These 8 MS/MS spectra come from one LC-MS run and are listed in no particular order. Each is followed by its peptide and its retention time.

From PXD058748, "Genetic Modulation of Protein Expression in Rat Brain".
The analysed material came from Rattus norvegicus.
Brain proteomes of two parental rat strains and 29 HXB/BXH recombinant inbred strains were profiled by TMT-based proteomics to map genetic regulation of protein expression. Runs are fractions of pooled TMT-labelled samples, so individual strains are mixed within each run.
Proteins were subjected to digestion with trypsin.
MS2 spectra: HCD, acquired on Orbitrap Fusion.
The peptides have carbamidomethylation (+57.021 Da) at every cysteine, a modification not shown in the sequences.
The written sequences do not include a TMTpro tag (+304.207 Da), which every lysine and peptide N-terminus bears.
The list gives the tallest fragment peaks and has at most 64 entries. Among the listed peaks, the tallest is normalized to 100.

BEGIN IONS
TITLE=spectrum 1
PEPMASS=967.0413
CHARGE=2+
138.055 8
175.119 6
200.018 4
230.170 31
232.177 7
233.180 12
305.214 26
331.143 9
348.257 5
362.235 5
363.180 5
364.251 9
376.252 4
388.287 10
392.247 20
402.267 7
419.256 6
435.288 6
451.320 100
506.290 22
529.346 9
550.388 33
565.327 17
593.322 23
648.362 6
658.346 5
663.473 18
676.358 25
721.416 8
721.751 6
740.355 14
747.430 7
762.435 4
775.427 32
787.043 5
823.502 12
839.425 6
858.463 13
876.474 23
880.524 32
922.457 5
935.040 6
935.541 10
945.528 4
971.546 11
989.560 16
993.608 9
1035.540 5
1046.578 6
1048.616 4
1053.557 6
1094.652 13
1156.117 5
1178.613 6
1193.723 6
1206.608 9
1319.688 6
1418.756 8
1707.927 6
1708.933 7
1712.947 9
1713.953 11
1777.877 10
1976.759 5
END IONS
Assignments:
451.320  y1+
550.388  y2+
663.473  y3+
823.502  y4+
880.524  y5+
993.608  y6+
1094.652  y7+
1193.723  y8+
392.247  b1+
506.290  b2+
593.322  b3+
740.355  b4+
839.425  b5+
1053.557  b7+
676.358  b4-CH4SO+
775.427  b5-CH4SO+
876.474  b6-CH4SO+
922.457  b6-H2O+
989.560  b7-CH4SO+
1035.540  b7-H2O+
1046.578  b8-CH4SO+
1206.608  b9-CH4SO+
1319.688  b10-CH4SO+
1418.756  b11-CH4SO+
364.251  a1+
565.327  a3+
935.040  precursor-CH4SO++
331.143  int. LGC
305.214  whole tag
935.541  precursor-CH4SO++ isotope
Leading candidate: SNSM(+15.99)VTLGCLVK
Certainty: 99%
Recorded at 56.9 min

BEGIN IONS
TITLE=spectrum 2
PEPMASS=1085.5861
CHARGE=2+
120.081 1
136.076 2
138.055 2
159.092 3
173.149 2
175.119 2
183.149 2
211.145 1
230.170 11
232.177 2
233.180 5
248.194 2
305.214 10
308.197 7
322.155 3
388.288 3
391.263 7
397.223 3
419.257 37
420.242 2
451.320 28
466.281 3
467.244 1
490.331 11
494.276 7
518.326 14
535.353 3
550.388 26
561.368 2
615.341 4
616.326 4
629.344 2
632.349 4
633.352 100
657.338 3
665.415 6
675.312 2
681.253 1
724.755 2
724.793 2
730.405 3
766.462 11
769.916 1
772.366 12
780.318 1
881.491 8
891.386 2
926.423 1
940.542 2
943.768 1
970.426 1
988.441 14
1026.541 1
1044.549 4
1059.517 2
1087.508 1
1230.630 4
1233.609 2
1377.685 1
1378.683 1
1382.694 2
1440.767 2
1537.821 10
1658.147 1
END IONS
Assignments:
451.320  y1+
550.388  y2+
665.415  y3+
766.462  y4+
881.491  y5+
1044.549  y6+
1230.630  y7+
1440.767  y9+
1537.821  y10+
419.257  b1+
518.326  b2+
633.352  b3+
730.405  b4+
940.542  b6+
1026.541  y6-H2O+
615.341  b3-H2O+
616.326  b3-NH3+
391.263  a1+
490.331  a2+
183.149  int. PI-CO
211.145  int. PI
308.197  int. PPI
397.223  int. PIW
494.276  int. PPIW
657.338  int. PPIWY
675.312  int. PIWYD
772.366  int. PPIWYD
136.076  imm(Y)
159.092  imm(W)
305.214  whole tag
Leading candidate: NVDPPIWYDTDVK
Certainty: 99%
Recorded at 66.7 min

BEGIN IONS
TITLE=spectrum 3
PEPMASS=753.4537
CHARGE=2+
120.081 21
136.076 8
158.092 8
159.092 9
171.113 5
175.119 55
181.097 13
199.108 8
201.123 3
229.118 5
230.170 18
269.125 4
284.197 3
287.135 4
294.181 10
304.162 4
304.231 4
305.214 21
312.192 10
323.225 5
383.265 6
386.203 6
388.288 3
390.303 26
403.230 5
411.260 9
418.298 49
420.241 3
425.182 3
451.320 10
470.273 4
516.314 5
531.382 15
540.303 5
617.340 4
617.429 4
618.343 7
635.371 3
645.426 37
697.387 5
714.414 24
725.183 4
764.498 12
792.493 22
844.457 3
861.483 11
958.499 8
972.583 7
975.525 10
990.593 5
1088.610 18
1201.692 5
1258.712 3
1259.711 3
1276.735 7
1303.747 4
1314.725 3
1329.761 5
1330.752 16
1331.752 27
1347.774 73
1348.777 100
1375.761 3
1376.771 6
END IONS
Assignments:
175.119  y1+
304.162  y2+
403.230  y3+
516.314  y4+
714.414  y6+
861.483  y7+
975.525  y8+
1088.610  y9+
418.298  b1+
531.382  b2+
645.426  b3+
792.493  b4+
990.593  b6+
158.092  y1-NH3+
287.135  y2-NH3+
386.203  y3-NH3+
697.387  y6-NH3+
844.457  y7-NH3+
958.499  y8-NH3+
972.583  b6-H2O+
390.303  a1+
617.429  a3+
764.498  a4+
171.113  int. PT-CO
181.097  int. PT-H2O
199.108  int. PT
201.123  int. VE-CO
229.118  int. VE
294.181  int. PTI-H2O
312.192  int. PTI
411.260  int. PTIV
540.303  int. PTIVE
120.081  imm(F)
305.214  whole tag
Leading candidate: LLNFPTIVER
Certainty: 99%
Recorded at 73.8 min

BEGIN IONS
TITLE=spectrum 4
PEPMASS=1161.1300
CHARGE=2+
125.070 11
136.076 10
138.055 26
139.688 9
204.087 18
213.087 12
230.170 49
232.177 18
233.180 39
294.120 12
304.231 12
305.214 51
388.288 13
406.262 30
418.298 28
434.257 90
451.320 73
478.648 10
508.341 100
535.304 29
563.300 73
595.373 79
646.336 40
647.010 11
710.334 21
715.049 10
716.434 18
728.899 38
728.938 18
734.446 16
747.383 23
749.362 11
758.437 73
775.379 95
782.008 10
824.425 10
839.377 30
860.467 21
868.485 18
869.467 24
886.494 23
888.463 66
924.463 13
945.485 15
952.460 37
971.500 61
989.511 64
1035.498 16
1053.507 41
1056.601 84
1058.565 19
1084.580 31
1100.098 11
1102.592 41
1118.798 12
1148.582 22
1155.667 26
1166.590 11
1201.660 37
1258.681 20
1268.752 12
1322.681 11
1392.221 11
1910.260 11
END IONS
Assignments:
451.320  y1+
508.341  y2+
595.373  y3+
758.437  y4+
886.494  y5+
1056.601  y7+
1155.667  y8+
1268.752  y9+
434.257  b1+
563.300  b2+
710.334  b3+
839.377  b4+
952.460  b5+
1053.507  b6+
1166.590  b7+
1322.681  b9+
868.485  y5-H2O+
869.467  y5-NH3+
646.336  b3-CH4SO+
775.379  b4-CH4SO+
888.463  b5-CH4SO+
989.511  b6-CH4SO+
1035.498  b6-H2O+
1102.592  b7-CH4SO+
1148.582  b7-H2O+
1201.660  b8-CH4SO+
1258.681  b9-CH4SO+
406.262  a1+
535.304  a2+
924.463  a5+
136.076  imm(Y)
305.214  whole tag
Leading candidate: EEM(+15.99)ELTLVGLQYSGK
Certainty: 99%
Recorded at 69.6 min

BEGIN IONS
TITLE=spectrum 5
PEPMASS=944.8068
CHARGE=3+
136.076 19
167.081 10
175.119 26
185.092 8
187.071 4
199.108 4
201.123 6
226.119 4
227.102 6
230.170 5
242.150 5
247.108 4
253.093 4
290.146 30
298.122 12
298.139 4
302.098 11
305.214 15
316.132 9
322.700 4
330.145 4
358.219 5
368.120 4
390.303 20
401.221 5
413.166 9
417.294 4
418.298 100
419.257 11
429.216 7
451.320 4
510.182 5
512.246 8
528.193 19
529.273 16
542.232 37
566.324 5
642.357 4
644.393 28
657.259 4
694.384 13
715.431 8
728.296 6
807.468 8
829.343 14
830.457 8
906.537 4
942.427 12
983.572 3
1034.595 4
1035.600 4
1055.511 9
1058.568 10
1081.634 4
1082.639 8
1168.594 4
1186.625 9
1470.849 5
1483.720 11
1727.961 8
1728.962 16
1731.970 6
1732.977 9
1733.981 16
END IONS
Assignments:
175.119  y1+
290.146  y2+
542.232  y4+
657.259  y5+
728.296  y6+
829.343  y7+
942.427  y8+
1055.511  y9+
1168.594  y10+
1483.720  y13+
418.298  b1+
644.393  b3+
715.431  b4+
830.457  b5+
1058.568  b7+
1186.625  b8+
390.303  a1+
167.081  int. PS-H2O
185.092  int. PS
187.071  int. AD
199.108  int. PE-CO
227.102  int. PE
242.150  int. IQ
253.093  int. DH
298.122  int. PSM-H2O
298.139  int. PEA
302.098  int. ADD
316.132  int. PSM
358.219  int. MLL
368.120  int. DHD
413.166  int. PEAD
429.216  int. PSML
528.193  int. PEADD
136.076  imm(Y)
305.214  whole tag
Leading candidate: LPEADDIQYPSMLLLTADHDDR
Certainty: 99%
Probably co-isolated: NFQIVQLVIPQER/2 at m/z 944.55, with y4+ 529.273, b2+ 566.324, y5+ 642.357, b3+ 694.384, b4+ 807.468, b5+ 906.537, b6+ 1034.595, y9+ 1081.634
Recorded at 82.2 min

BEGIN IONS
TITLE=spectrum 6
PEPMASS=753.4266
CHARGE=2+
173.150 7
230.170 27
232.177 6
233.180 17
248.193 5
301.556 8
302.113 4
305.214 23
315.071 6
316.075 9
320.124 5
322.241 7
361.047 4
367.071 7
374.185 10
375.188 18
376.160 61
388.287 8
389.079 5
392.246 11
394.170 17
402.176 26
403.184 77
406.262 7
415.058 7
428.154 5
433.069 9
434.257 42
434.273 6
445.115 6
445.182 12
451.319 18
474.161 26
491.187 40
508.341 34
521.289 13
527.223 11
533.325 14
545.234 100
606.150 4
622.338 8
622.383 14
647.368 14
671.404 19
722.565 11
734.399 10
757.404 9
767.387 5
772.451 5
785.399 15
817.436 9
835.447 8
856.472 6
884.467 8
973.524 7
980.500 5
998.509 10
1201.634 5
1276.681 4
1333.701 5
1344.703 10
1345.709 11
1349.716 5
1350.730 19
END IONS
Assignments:
451.319  y1+
508.341  y2+
622.383  y3+
392.246  b1+
521.289  b2+
622.338  b3+
785.399  b4+
884.467  b5+
998.509  b6+
767.387  b4-H2O+
980.500  b6-H2O+
757.404  a4+
856.472  a5+
305.214  whole tag
Leading candidate: SETYVNGK
Certainty: 99%
Recorded at 20.2 min

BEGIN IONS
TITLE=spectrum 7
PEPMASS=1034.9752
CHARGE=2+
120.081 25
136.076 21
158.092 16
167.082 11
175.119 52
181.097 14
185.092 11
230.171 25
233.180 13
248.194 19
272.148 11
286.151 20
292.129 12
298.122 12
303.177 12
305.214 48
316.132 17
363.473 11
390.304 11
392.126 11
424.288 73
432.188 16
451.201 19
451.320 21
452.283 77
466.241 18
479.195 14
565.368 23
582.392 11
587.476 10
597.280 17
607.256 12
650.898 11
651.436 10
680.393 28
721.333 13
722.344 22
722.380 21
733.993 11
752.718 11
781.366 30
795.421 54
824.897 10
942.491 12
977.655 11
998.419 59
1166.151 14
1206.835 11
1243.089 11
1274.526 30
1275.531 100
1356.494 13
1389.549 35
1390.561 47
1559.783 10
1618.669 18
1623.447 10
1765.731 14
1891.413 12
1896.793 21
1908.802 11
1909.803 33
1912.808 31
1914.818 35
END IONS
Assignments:
175.119  y1+
303.177  y2+
466.241  y3+
597.280  y4+
781.366  y6+
998.419  y8+
1274.526  y10+
1389.549  y11+
452.283  b1+
565.368  b2+
680.393  b3+
795.421  b4+
942.491  b5+
158.092  y1-NH3+
286.151  y2-NH3+
424.288  a1+
167.082  int. PS-H2O
185.092  int. PS
292.129  int. YQ
298.122  int. PSM-H2O
316.132  int. PSM
479.195  int. PSMY
607.256  int. PSMYQ
120.081  imm(F)
136.076  imm(Y)
305.214  whole tag
1390.561  y11+ isotope
Leading candidate: FLDDFEGCPSMYQR
Certainty: 99%
Recorded at 68.7 min

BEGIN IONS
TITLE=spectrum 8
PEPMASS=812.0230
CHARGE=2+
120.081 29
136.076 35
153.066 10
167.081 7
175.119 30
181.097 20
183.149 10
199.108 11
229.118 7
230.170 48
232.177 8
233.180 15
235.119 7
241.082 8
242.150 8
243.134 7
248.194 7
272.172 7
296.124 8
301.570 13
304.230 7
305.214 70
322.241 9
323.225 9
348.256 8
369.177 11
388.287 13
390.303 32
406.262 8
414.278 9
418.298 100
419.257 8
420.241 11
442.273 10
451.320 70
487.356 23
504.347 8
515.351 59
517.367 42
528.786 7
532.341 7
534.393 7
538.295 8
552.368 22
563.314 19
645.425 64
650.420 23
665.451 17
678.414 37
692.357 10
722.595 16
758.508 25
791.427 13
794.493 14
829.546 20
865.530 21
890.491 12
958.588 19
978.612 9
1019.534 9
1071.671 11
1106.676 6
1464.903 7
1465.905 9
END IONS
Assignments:
451.320  y1+
552.368  y2+
665.451  y3+
794.493  y4+
865.530  y5+
978.612  y6+
1106.676  y7+
418.298  b1+
517.367  b2+
645.425  b3+
758.508  b4+
829.546  b5+
958.588  b6+
1071.671  b7+
390.303  a1+
305.214  whole tag
Leading candidate: LVQIAELTK
Certainty: 99%
Recorded at 73.7 min